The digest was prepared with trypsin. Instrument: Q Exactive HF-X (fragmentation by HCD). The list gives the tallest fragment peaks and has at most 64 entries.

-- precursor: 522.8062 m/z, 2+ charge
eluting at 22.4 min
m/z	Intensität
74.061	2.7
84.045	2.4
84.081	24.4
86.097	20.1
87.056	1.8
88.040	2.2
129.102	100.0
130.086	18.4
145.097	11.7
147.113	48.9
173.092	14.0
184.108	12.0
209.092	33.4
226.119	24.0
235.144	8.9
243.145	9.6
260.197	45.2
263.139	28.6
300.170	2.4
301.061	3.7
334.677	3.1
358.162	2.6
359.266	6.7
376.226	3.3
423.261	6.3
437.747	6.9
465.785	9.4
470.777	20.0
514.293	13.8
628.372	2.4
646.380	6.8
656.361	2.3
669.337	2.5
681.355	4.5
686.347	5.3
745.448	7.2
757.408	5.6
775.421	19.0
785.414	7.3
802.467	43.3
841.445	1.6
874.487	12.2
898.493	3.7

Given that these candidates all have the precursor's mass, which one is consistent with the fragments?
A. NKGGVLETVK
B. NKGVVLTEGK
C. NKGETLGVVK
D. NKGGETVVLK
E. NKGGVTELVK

Choose D, NKGGETVVLK. The b and y ion matches total 7 for A, 8 for B, 7 for C, 11 for D and 9 for E.

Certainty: 99%
Annotation: 129.102 = y1-H2O, 147.113 = y1, 260.197 = y2, 802.467 = y8, 84.081 = imm. K-NH3, 226.119 = b2-NH3, 86.097 = imm. L/I, 130.086 = y1-NH3, 514.293 = p-NH3 2+, 243.145 = b2, 465.785 = y9 2+, 785.414 = b8, 745.448 = y7, 359.266 = y3, 686.347 = b7, 898.493 = b9, 74.061 = imm. T, 84.045 = imm. E-H2O, 300.170 = b3, 87.056 = a1